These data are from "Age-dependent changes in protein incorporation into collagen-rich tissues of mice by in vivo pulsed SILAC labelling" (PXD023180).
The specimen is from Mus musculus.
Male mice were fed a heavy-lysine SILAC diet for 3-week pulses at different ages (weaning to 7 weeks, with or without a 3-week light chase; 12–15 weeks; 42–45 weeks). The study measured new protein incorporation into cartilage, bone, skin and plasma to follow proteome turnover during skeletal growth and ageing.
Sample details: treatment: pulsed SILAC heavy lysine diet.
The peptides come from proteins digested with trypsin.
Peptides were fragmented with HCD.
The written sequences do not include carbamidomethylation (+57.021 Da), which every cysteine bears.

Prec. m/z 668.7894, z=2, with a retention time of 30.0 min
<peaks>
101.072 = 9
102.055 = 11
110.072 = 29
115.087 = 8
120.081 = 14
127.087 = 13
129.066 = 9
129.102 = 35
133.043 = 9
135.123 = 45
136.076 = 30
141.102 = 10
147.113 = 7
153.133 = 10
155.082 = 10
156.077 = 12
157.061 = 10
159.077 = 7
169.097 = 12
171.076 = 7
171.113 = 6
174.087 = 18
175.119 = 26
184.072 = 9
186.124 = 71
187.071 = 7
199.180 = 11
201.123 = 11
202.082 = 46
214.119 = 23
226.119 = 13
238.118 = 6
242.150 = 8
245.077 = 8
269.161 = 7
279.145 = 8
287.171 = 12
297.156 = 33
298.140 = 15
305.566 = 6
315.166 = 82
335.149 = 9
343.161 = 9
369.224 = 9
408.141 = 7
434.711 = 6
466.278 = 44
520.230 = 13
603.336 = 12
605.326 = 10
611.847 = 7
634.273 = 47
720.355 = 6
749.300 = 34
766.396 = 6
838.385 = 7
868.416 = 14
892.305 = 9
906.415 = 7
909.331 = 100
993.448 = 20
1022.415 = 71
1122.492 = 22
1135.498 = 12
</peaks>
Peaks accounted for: 175.119: y1 +R, 335.149: y2 +C, 520.230: y4 +GQ, 634.273: y5 +N, 749.300: y6 +D, 909.331: y7 +C, 1022.415: y8 +L, 1135.498: y9 +L, 202.082: b2 +NS, 315.166: b3 +L, 892.305: y7-NH3, 184.072: b2-H2O, 297.156: b3-H2O, 298.140: b3-NH3, 174.087: a2, 287.171: a3, 201.123: SL internal, 101.072: Q immonium, 133.043: C(cam) immonium
Proposed sequence: NSLLCDNGQCR [0.99]
Chemical formula: C50H85N19O20S2
Calculated mass: 1335.5660 Da
Bond coverage: 8 of 10
Protein: Fibrillin-1 (Fbn1, Q61554)
Residues: 774-784
Organism: Mus musculus
Precursor neutral mass: 1335.564 Da
Cleavage: one end was not made by the enzyme